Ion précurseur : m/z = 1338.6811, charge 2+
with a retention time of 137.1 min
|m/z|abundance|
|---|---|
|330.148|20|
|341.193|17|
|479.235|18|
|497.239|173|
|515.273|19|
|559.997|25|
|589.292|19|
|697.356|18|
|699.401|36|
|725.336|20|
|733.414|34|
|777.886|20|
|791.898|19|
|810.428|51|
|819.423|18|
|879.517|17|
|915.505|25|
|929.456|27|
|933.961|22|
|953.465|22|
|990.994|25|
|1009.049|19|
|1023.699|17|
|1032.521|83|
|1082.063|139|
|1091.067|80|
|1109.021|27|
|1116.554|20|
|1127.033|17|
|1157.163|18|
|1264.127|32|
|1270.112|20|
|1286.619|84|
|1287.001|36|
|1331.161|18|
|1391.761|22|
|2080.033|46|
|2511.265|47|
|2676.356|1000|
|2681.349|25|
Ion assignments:
497.239: y4
697.356: y6
810.428: y7
1391.761: y13
589.292: b5
791.898: b14 2+
933.961: b17 2+
2511.265: b23
1032.521: b19-NH3 2+
1082.063: b20-NH3 2+
2676.356: parent
Best candidate: M[Oxidation]KEIAEAYLGYPVTNAVITVPAYF
Match confidence: 0.90
Molecular formula: C126H190N26O36S | Monoisotopic mass: 2675.3557 Da | Precursor error: -3.0 ppm | Share of listed intensity explained: 66% | Bond coverage: 7 of 23 | Protein match: Heat shock 70 kDa protein 1A (HSPA1A, P0DMV8) | Residues: 127-150 | Protein's organism: Homo sapiens | Termini: one end was not made by the enzyme | Residues whose order the peaks leave open: M1-A5, E6-Y11, P12-T14, N15-V17, T19-V20, P21-Y23

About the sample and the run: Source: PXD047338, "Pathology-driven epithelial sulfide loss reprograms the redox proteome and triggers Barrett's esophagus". The sample analysed here came from Homo sapiens. Sample conditions: material: esophageal biopsy. enzyme=trypsin. The mass spectrometer used for acquisition was timsTOF Pro 2.